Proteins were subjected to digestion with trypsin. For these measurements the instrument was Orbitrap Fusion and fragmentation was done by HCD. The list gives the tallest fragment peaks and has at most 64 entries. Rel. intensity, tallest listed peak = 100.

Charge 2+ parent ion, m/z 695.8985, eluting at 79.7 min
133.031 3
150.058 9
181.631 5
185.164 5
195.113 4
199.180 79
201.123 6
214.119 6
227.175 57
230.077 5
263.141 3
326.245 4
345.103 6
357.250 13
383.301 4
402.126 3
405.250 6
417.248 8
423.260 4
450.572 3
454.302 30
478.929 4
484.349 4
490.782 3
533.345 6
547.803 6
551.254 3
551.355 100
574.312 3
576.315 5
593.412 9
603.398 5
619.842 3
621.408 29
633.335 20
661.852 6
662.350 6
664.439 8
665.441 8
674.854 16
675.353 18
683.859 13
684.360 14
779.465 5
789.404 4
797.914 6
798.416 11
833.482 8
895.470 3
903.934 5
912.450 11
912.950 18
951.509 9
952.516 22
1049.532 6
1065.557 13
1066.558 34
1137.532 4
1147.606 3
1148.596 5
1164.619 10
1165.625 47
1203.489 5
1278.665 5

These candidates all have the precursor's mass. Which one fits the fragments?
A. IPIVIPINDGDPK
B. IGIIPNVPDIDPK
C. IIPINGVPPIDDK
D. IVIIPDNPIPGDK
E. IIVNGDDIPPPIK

E = IIVNGDDIPPPIK.

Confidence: near certain, 99%
Marked peaks: int. PP at 195.113, a(2)+ at 199.180, int. VN at 214.119, b(2)+ at 227.175, b(3)+ at 326.245, y(3)+ at 357.250, int. NGDD at 402.126, int. IPPP at 405.250, b(4)-NH3+ at 423.260, y(4)+ at 454.302, y(5)+ at 551.355, y(6)+ at 664.439, y(7)+ at 779.465, y(9)+ at 951.509, y(10)+ at 1065.557, y(11)-NH3+ at 1147.606, y(11)+ at 1164.619